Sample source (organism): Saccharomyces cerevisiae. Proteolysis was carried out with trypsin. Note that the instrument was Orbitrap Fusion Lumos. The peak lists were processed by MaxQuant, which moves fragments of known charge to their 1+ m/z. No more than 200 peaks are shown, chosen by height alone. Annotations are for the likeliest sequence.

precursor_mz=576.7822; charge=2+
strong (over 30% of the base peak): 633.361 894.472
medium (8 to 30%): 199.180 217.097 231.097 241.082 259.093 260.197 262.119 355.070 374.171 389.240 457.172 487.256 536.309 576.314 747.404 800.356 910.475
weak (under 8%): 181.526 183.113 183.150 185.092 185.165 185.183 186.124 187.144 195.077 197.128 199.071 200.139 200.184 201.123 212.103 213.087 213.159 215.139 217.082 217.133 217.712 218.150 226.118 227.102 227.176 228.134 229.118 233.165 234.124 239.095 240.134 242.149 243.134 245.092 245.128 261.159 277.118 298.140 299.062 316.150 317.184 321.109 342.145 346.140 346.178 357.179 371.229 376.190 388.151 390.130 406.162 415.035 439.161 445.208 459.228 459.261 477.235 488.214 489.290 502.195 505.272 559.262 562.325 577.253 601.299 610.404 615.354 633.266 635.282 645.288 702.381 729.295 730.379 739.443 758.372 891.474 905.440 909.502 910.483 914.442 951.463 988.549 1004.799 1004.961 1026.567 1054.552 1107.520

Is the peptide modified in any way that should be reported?
No, none to report.

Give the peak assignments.
internal NP at 212.103 | internal EI-CO at 215.139 | internal PF-CO at 217.133 | a2 at 231.097 | internal FN-CO at 234.124 | b2-H2O at 241.082 | internal EI at 243.134 | internal PF at 245.128 | b2 at 259.093 | y2 at 260.197 | internal FN at 262.119 | internal EF at 277.118 | y5²⁺ at 317.184 | y3-H2O at 371.229 | internal PFE at 374.171 | b3-H2O at 388.151 | y3 at 389.240 | b3 at 406.162 | internal PFEI at 487.256 | internal EFNP at 488.214 | b4-H2O at 502.195 | y4 at 536.309 | y5-H2O at 615.354 | y5 at 633.361 | y6-NH3 at 730.379 | y6 at 747.404 | y7 at 894.472

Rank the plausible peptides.
1. EEFNPFEIK: 99%

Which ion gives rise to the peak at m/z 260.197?
Identity of m/z 260.197: y2 - the last 2 residues (IK), charge 1+.